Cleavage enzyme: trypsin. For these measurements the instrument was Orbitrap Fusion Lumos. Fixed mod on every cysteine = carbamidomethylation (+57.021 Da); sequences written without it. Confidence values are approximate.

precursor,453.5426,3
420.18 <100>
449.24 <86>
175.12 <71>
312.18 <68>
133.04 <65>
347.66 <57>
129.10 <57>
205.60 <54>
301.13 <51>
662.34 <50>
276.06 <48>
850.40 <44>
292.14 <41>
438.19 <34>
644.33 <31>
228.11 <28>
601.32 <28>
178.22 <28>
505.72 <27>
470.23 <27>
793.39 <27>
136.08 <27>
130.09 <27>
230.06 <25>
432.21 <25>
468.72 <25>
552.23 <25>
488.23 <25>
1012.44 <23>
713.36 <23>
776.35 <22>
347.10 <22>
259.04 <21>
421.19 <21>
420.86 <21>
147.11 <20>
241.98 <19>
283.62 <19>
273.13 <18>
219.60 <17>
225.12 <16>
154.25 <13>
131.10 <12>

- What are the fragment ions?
  y1-H2O = 129.10, y1-NH3 = 130.09, Y immonium = 136.08, y1 = 147.11, b3^2 = 219.60, a2 = 273.13, b4^2 = 283.62, b2 = 301.13, b5^2 = 347.66, b3-H2O = 420.18, precursor-CH4SO^3 = 432.21, b3 = 438.19, b7^2 = 468.72, y4-CH4SO = 488.23, y4 = 552.23, y5-CH4SO = 601.32, y6-NH3 = 776.35, y6 = 793.39

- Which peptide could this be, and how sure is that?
  HYHQQIEM[Oxidation]EK (99%)

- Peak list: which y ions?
  y1, y4 and y6.

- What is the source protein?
  Sushi domain-containing protein 5 (SUSD5, O60279), residues 619 to 628.

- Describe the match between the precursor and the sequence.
  By calculation the m/z is 453.5434, which means an error of -1.8 ppm.